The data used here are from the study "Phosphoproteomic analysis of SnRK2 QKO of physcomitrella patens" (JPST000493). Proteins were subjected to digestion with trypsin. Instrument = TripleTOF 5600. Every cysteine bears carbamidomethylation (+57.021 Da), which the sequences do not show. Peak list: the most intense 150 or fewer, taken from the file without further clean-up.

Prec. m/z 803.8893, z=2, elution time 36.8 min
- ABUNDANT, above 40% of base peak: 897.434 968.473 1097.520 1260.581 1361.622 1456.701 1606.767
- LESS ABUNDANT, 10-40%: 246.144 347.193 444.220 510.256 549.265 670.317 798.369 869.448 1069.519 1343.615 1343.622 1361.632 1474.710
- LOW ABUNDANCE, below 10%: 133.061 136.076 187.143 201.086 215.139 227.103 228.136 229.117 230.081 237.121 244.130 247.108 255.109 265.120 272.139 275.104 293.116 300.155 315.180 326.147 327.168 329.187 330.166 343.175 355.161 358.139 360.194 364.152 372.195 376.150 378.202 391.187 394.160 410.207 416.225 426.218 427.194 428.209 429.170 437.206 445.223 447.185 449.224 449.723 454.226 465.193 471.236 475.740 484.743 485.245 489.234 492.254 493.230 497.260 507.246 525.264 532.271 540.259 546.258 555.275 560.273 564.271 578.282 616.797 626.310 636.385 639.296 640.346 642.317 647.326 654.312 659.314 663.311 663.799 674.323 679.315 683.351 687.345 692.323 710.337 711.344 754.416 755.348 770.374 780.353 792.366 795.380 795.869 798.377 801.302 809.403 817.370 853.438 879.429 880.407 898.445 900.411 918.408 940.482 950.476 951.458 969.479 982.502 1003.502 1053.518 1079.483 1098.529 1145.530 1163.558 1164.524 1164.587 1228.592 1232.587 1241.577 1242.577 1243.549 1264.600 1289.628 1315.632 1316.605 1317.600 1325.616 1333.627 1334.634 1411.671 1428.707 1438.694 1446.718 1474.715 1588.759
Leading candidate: DRATPEQVAEYTLN
Conf.: 0.99
Formula: C68H107N19O26
Explained intensity: 75%
Bonds covered: 11 of 13
Peak assignments: 1606.77 = prec | 1097.52 = b10 | 897.43 = b8 | 968.47 = b9 | 1260.58 = b11 | 1456.70 = b13-18 | 1343.62 = b12-18 | 444.22 = b4 | 1361.63 = b12 | 246.14 = y2 | 869.45 = a8 | 670.32 = b6 | 510.26 = y4 | 347.19 = y3 | 549.27 = b10^2+ | 969.48 = b9 iso1 | 710.34 = y6 | 898.45 = b8 iso1 | 449.22 = b8^2+ | 484.74 = b9^2+ | 355.16 = int. PEQ | 940.48 = a9 | 1163.56 = y10 | 247.11 = int. YT-18 | 136.08 = Y immonium | 265.12 = int. YT | 376.15 = int. EYT-18 | 133.06 = y1 | 215.14 = int. TL | 1232.59 = a11 | 639.30 = y5 | 1474.72 = b13 | 187.14 = int. TL-28 | 275.10 = int. EY-18 | 770.37 = a7 | 654.31 = int. PEQVAE | 798.38 = b7 | 360.19 = int. YTL-18 | 809.40 = y7 | 416.23 = a4 | 1242.58 = b11-18 | 229.12 = y2-17 | 272.14 = b2 | 642.32 = a6 | 1098.53 = b10 iso1 | 201.09 = int. AE | 343.18 = b3 | 445.22 = b4 iso1 | 394.16 = int. EYT | 525.26 = int. PEQVA | 454.23 = int. PEQV | 300.16 = int. VAE | 364.15 = int. AEY | 879.43 = b8-18 | 227.10 = int. PE | 1446.72 = a13 | 255.11 = b2-17 | 330.17 = y3-17 | 880.41 = b8-17 | 449.72 = b8^2+ iso1 | 485.25 = b9^2+ iso1 | 507.25 = int. EYTL | 427.19 = b4-17 | 711.34 = y6 iso1 | 237.12 = int. YT-28 | 540.26 = b10-18^2+ | 493.23 = y4-17 | 795.38 = prec-17^2+ | 692.32 = y6-18 | 1243.55 = b11-17 | 950.48 = b9-18 | 475.74 = b9-18^2+ | 378.20 = int. YTL | 228.14 = y2-18 | 1264.60 = y11 | 326.15 = b3-17 | 315.18 = a3 | 293.12 = int. EY | 951.46 = b9-17